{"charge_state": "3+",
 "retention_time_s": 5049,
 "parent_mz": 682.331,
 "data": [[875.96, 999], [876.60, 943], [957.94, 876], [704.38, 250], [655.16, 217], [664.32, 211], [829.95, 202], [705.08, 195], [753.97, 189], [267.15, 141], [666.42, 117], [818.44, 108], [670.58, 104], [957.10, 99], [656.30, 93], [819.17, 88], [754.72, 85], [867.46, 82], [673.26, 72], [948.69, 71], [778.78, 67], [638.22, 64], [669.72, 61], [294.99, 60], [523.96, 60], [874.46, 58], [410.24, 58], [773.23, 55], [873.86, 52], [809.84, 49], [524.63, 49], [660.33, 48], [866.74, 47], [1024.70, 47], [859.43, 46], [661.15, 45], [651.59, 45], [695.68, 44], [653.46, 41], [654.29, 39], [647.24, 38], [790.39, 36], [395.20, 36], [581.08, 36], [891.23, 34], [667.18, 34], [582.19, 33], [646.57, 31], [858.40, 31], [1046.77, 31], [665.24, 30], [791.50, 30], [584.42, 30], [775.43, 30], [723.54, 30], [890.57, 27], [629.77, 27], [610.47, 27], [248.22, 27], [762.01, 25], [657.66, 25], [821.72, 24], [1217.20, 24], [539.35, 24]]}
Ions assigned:
* 1046.77 = y8
* 523.96 = y8 2+
* 655.16 = y10 2+ +FD
* 704.38 = y11 2+ +V
* 753.97 = y12 2+ +V
* 818.44 = y13 2+ +E
* 875.96 = y14 2+ +D
* 957.94 = y15 2+ +Y
* 294.99 = b2 +MY
* 410.24 = b3 +D
* 539.35 = b4 +E
* 638.22 = b5 +V
* 267.15 = a2
What it could be:
1. MYDEVVFDHLHEITYK[+6.0201]: confident
Modifications: a heavy SILAC label on K16 | Elemental formula: C88[13C]6H135N21O28S | Monoisotopic mass: 2043.9707 Da | Bond coverage: 7 of 15 | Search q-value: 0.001 | Source protein: Mitochondrial-processing peptidase subunit beta (MAS1, P10507) | Taxon: Saccharomyces cerevisiae | Neutral mass: 2043.971 Da

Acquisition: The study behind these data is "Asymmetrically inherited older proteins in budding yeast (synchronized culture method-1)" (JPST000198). Organism(s): Saccharomyces cerevisiae. Cleavage enzyme: trypsin. Instrument for these spectra: LTQ Orbitrap. MS2 resolution: low (0.5 m/z tolerance).